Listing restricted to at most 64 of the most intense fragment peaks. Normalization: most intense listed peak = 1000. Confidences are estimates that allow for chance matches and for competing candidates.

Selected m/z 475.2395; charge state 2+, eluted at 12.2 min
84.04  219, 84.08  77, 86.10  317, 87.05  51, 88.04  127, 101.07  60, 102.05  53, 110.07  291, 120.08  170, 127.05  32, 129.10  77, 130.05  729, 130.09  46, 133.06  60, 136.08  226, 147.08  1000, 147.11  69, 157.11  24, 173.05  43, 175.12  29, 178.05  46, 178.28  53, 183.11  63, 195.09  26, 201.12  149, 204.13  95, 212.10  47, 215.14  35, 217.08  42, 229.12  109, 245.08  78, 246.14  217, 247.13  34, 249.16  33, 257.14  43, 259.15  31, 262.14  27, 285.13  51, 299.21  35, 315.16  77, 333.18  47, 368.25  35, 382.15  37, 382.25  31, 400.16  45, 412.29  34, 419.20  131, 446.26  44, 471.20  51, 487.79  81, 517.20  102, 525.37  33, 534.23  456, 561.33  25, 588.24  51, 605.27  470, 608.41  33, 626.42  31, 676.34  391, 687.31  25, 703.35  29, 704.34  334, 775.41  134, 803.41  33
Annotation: 147.08 is y1 | 130.05 is y1-NH3 | 605.27 is b5 | 534.23 is b4 | 676.34 is a6 | 704.34 is b6 | 84.04 is imm. Q-NH3 | 246.14 is y2 | 120.08 is imm. F | 775.41 is a7 | 419.20 is b3 | 88.04 is imm. D | 229.12 is y2-NH3 | 517.20 is b4-NH3 | 101.07 is imm. Q | 588.24 is b5-NH3 | 803.41 is b7 | 687.31 is b6-NH3
Call: RFDDAVVQ (98%)
PTMs: none | Formula: C41H64N12O14 | Monoisotopic mass: 948.4665 Da | Share of listed intensity explained: 62% | Backbone bonds with an ion: 5 of 7 | Organism: Homo sapiens | Peptide ends: one end was not made by the enzyme | Residues whose order the peaks leave open: R1-D3

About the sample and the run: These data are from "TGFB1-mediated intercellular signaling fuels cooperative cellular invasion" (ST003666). Species: Homo sapiens. Recorded for this sample: material: conditioned medium; strain: leader subpopulation. The digest was prepared with trypsin. The instrument was Thermo Orbitrap Fusion Lumos Tribrid, and the fragmentation method was HCD.